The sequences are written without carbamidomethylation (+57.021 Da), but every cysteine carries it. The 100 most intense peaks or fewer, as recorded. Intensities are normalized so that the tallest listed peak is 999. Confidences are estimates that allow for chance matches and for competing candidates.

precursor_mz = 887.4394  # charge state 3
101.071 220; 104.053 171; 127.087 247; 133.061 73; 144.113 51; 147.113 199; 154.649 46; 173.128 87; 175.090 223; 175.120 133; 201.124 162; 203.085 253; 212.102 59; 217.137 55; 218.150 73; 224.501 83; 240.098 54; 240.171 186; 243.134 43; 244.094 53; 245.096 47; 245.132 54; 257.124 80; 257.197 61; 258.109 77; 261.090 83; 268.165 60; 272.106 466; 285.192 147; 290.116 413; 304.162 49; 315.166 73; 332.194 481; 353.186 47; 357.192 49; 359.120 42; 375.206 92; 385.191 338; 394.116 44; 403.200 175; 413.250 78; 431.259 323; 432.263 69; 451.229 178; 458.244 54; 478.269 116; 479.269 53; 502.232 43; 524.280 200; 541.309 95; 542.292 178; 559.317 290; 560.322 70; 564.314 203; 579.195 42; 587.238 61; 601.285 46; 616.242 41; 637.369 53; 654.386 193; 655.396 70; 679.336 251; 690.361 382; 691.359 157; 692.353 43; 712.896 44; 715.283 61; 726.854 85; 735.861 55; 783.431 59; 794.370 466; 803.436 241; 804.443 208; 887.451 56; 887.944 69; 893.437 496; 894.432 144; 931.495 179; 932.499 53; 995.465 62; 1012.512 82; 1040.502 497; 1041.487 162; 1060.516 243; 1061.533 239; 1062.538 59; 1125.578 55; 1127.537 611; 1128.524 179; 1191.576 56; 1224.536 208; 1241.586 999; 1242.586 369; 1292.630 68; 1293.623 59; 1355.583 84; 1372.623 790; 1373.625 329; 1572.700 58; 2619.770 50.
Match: K[+43.0058]IQQIENDLDQTMEQLMQVNAK
Reliability: very likely
Also possible: [+43.0058]-KIQQIENDLDQTMEQLMQVNAK - long shot
Same sequence; the site is what is uncertain.
Mods: carbamylation on K1 | Monoisotopic mass: 2659.2946 Da | Bond coverage: 17 of 21 | Precursor neutral mass: 2659.296 Da | Order not shown by the fragments: K1-I2, N7-D8, D10-Q11, M13-E14
Interpreted peaks for the leading candidate: 147.113 = y1 | 218.150 = y2 | 332.194 = y3 | 431.259 = y4 | 559.317 = y5 | 690.361 = y6 | 803.436 = y7 | 931.495 = y8 | 1191.576 = y10 | 1292.630 = y11 | 1060.516 = y18^2 | 285.192 = b2 | 413.250 = b3 | 541.309 = b4 | 654.386 = b5 | 783.431 = b6 | 1012.512 = b8 | 1125.578 = b9 | 201.124 = y2-NH3 | 315.166 = y3-NH3 | 542.292 = y5-NH3 | 268.165 = b2-NH3 | 524.280 = b4-NH3 | 637.369 = b5-NH3 | 995.465 = b8-NH3 | 726.854 = b12-NH3^2 | 144.113 = a1 | 257.197 = a2 | 359.120 = internal-END | 502.232 = internal-MEQL | 101.071 = imm Q | 104.053 = imm M | 432.263 = y4 iso1 | 560.322 = y5 iso1 | 691.359 = y6 iso1 | 804.443 = y7 iso1 | 932.499 = y8 iso1 | 1293.623 = y11 iso1

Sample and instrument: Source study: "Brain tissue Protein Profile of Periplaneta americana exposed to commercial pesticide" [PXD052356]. Organism: Periplaneta americana. Sample conditions: material: brain tissue; treatment: commercial pesticide (Laxman Rekha). The proteins were cleaved with trypsin. Measured on Q Exactive (HCD).